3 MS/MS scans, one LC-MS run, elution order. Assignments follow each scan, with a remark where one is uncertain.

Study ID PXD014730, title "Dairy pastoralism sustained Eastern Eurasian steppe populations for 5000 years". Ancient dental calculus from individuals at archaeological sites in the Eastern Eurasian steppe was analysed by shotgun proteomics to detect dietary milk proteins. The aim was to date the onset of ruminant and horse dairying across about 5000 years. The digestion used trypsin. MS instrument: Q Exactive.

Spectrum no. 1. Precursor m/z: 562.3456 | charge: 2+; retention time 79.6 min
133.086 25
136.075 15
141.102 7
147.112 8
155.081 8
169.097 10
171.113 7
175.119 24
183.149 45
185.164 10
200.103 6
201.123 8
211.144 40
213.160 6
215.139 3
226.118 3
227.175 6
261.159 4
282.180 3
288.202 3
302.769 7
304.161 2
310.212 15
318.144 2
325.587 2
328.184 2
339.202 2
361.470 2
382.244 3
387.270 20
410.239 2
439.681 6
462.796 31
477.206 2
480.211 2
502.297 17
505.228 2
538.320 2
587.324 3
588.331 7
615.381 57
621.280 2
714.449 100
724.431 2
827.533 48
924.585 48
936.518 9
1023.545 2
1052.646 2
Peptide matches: none found

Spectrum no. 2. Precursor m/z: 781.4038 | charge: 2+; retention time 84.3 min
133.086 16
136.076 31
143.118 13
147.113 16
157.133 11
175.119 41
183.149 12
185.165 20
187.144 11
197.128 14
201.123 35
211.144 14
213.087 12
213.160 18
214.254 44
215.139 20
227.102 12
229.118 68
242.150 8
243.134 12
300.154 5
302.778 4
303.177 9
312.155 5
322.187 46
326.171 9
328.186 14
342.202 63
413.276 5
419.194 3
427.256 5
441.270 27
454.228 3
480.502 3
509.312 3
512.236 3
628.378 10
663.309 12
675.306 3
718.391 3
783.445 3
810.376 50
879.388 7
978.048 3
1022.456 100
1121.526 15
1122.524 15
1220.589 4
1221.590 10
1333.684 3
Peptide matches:
1. VEIVVPDFPEDFR	confident
Chemical formula: C73H108N16O22 | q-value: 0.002
Explained peaks: 175.119 y(1), 322.187 y(2), 663.309 y(5), 810.376 y(6), 1022.456 y(8), 1121.526 y(9), 1220.589 y(10), 1333.684 y(11), 229.118 b(2), 342.202 b(3), 441.270 b(4), 201.123 a(2), 413.276 a(4), 185.165 int. IV-CO, 197.128 int. VP, 213.087 int. PD, 213.160 int. IV, 215.139 int. EI-CO, 227.102 int. PE, 243.134 int. EI, 312.155 int. VPD, 1122.524 y(9) isotope

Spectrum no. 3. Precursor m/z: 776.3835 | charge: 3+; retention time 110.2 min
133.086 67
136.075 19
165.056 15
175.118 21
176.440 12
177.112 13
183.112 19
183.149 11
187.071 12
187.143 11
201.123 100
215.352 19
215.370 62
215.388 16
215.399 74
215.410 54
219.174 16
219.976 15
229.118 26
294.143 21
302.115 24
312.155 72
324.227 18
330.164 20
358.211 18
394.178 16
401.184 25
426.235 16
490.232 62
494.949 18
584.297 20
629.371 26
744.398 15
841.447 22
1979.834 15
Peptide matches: none found